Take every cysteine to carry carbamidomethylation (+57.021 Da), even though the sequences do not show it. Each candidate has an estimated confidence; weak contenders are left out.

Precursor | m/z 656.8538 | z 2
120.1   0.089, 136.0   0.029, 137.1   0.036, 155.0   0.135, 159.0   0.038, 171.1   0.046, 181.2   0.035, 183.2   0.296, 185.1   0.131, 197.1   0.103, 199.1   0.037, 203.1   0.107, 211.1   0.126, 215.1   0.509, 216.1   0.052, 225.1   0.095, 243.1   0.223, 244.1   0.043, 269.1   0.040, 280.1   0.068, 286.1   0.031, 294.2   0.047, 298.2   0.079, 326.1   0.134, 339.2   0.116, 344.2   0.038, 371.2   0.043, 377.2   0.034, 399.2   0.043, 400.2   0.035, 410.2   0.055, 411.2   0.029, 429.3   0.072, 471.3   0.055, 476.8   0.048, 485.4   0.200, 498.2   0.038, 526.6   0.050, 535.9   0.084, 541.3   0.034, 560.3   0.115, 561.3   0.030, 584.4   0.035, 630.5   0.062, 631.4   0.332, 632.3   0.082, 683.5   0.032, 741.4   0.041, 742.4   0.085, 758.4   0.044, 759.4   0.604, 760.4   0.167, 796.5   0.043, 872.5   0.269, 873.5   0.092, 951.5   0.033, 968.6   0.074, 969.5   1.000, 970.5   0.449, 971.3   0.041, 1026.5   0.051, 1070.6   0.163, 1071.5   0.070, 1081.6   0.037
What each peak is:
| m/z | ion |
|---|---|
| 185.1 | y1 |
| 298.2 | y2 |
| 429.3 | y3 |
| 560.3 | y4 |
| 631.4 | y5 |
| 759.4 | y6 |
| 872.5 | y7 |
| 969.5 | y8 |
| 485.4 | y8++ |
| 1070.6 | y9 |
| 535.9 | y9++ |
| 243.1 | b2 |
| 344.2 | b3 |
| 280.1 | y2-H2O |
| 741.4 | y6-H2O |
| 742.4 | y6-NH3 |
| 951.5 | y8-H2O |
| 225.1 | b2-H2O |
| 326.1 | b3-H2O |
| 215.1 | a2 |
| 561.3 | y4 isotope |
| 632.3 | y5 isotope |
| 760.4 | y6 isotope |
| 873.5 | y7 isotope |
| 970.5 | y8 isotope |
| 1071.5 | y9 isotope |
Suggested sequence: ELTPLQAMMLR(+10.01)
P(correct): 0.99
Could also be: none close
PTMs: a heavy SILAC label on R11
Error: +0.9 ppm
Intensity explained: 69%
Bond coverage: 9 of 10
Protein match: WW domain-binding protein 11 (WBP11, Q9Y2W2)
Position in protein: 326-336
Organism: Homo sapiens

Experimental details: The biological material was derived from Homo sapiens. Data acquired on Orbitrap Fusion. Fragment m/z values are accurate only to about 0.5.